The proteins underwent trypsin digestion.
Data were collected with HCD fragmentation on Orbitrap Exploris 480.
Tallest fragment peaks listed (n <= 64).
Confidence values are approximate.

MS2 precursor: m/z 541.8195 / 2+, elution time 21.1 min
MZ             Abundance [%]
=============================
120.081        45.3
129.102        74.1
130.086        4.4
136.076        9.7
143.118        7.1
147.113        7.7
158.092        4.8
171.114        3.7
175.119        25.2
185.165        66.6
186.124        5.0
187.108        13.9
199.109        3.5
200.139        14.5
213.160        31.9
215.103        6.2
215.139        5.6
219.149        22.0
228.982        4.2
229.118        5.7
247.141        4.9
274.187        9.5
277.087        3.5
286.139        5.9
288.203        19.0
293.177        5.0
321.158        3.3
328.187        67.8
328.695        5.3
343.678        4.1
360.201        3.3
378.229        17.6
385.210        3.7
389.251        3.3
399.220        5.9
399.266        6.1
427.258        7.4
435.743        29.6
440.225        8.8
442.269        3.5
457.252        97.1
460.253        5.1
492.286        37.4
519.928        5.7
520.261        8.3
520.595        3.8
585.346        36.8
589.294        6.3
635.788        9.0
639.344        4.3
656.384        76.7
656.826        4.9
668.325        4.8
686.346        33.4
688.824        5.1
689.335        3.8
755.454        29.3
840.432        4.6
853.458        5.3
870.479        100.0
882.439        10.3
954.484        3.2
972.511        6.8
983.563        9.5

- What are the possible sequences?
  VLDVAKPGQR - confident

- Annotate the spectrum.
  [(143.118, "VA-CO internal"), (158.092, "y1-NH3+"), (171.114, "VA internal"), (175.119, "y1+"), (185.165, "a2+"), (187.108, "DV-CO internal"), (200.139, "AK internal"), (213.160, "b2+"), (215.103, "DV internal"), (229.118, "LD internal"), (286.139, "DVA internal"), (293.177, "y5++"), (328.187, "b3+"), (328.695, "y6++"), (360.201, "y3+"), (378.229, "y7++"), (427.258, "b4+"), (435.743, "y8++"), (440.225, "y4-NH3+"), (457.252, "y4+"), (492.286, "y9++"), (585.346, "y5+"), (656.384, "y6+"), (755.454, "y7+"), (853.458, "y8-NH3+"), (870.479, "y8+"), (983.563, "y9+")]

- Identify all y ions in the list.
  y1, y3, y4, y5, y6, y7, y8 and y9.

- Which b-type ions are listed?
  b2, b3 and b4.